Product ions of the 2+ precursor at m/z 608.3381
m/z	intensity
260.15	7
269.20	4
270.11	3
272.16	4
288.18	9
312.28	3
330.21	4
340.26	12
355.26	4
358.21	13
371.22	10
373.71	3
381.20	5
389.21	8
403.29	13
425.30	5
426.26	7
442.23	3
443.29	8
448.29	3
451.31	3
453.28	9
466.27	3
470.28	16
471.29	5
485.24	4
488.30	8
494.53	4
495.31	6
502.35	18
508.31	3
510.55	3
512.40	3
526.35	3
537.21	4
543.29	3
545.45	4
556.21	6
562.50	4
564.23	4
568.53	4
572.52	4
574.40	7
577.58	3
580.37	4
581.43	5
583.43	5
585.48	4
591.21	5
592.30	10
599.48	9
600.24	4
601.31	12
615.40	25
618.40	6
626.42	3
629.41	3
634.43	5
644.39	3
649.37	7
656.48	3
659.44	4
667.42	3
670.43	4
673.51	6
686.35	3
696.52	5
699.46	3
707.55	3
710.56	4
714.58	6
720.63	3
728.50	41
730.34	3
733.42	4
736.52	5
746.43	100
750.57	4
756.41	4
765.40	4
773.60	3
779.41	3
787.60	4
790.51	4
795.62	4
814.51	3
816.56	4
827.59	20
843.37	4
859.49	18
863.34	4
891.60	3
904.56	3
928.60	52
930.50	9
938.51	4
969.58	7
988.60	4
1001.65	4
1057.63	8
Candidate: [Carbamidomethyl]-TETVLLVGGGGR
Confidence: 0.60
Alternatives: TE[Carbamidomethyl]TVLLVGGGGR, probability 0.25
Fragment ions for the leading candidate: 928.60: y10 | 728.50: y8 | 615.40: y7 | 827.59: y9 | 502.35: y6 | 470.28: b4-H2O | 403.29: y5 | 601.31: b5 | 371.22: b3-H2O | 288.18: b2 | 599.48: precursor-H2O 2+ | 389.21: b3 | 488.30: b4 | 1057.63: y11 | 260.15: a2 | 471.29: b4-H2O 13C | 583.43: b5-H2O | 696.52: b6-H2O | 272.16: y3-NH3

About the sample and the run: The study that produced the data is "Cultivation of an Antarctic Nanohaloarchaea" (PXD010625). Sample details: run type: fraction series; organism: Candidatus Nanohaloarchaeum antarcticus with Halorubrum lacusprofundi (enrichment co-culture); material: cells (whole cell protein extract); extract: SDS-PAGE gel slice, in-gel trypsin digest; fraction: gel slice 52-95 kDa. The protease used was trypsin. The data come from Orbitrap Fusion Lumos. Fragment m/z values are accurate only to about 0.5.